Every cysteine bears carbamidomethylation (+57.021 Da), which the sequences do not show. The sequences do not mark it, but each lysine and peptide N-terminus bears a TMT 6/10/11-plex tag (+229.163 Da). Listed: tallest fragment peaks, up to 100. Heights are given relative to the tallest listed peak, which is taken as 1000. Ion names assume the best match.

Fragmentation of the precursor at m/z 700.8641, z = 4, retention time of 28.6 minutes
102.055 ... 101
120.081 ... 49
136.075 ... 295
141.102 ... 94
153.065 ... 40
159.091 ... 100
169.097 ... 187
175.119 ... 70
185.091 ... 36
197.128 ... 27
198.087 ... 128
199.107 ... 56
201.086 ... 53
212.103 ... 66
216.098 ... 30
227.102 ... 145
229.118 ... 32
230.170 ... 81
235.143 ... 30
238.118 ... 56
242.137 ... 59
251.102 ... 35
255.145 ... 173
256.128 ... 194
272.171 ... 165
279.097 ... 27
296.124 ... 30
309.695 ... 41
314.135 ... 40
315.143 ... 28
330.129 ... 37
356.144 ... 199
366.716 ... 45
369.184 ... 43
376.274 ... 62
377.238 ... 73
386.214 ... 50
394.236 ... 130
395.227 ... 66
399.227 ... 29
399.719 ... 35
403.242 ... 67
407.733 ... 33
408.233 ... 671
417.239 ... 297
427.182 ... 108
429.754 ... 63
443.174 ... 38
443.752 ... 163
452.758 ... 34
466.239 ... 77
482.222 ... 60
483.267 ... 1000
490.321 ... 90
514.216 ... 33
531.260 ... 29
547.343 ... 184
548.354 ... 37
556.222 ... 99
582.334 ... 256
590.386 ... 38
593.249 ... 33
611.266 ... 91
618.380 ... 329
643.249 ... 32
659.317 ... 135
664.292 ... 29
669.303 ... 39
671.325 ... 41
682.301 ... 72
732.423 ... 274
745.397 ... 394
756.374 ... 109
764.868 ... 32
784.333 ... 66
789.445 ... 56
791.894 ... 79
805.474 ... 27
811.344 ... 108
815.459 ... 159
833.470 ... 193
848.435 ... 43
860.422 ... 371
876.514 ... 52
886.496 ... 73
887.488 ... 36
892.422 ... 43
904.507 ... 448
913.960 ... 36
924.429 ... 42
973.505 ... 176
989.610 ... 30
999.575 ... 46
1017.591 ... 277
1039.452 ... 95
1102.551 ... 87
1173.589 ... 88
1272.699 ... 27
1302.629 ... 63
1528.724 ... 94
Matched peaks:
483.267 y(4)+
904.507 b(7)+
745.397 y(6)+
860.422 y(7)+
618.380 b(4)+
136.075 imm Y
1017.591 b(8)+
732.423 b(5)+
582.334 y(5)+
356.144 PEE internal
256.128 PAS internal
833.470 b(6)+
169.097 PA internal
547.343 b(3)+
973.505 y(8)+
255.145 y(2)-NH3+
272.171 y(2)+
815.459 b(6)-H2O+
227.102 PE internal
198.087 NT-H2O internal
427.182 PEEA internal
102.055 imm E
556.222 PEEAE internal
1528.724 y(13)+
141.102 PA-CO internal
611.266 PASPEE internal
490.321 b(2)+
1173.589 y(10)+
1102.551 y(9)+
230.170 tag ion
466.239 y(4)-NH3+
377.238 b(1)+
886.496 b(7)-H2O+
175.119 y(1)+
212.103 PN internal
1302.629 y(11)+
482.222 PASPE internal
242.137 y(4)++
238.118 PAS-H2O internal
199.107 PE-CO internal
201.086 EA internal
876.514 a(7)+
386.214 y(3)+
120.081 imm F
999.575 b(8)-H2O+
369.184 y(3)-NH3+
892.422 y(16)++
314.135 SPE internal
669.303 PEEAEL internal
443.174 SPEE internal
590.386 a(4)+
330.129 EEA internal
185.091 SP internal
887.488 b(7)-NH3+
251.102 DY-CO internal
764.868 y(13)++
229.118 LD internal
296.124 SPE-H2O internal
216.098 NT internal
805.474 a(6)+
279.097 DY internal
197.128 VP internal
Possible sequences:
1. FLGANTALPASPEEAELDYVPNPR	confident
Theoretical neutral mass: 2799.4282 Da; Bonds covered: 20 of 23; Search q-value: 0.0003; Source protein: NADPH-dependent 7-cyano-7-deazaguanine reductase (queF, A0A222ET36)

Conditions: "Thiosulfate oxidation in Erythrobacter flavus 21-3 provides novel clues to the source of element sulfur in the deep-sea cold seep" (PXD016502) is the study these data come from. Derived from Qipengyuania flava. Sample conditions: strain: 21-3; genome: CP032228; material: cells; genotype: wild type; medium: 2216E marine broth in artificial seawater. Peptides were generated by digestion with trypsin. Instrument: Q Exactive Plus, HCD.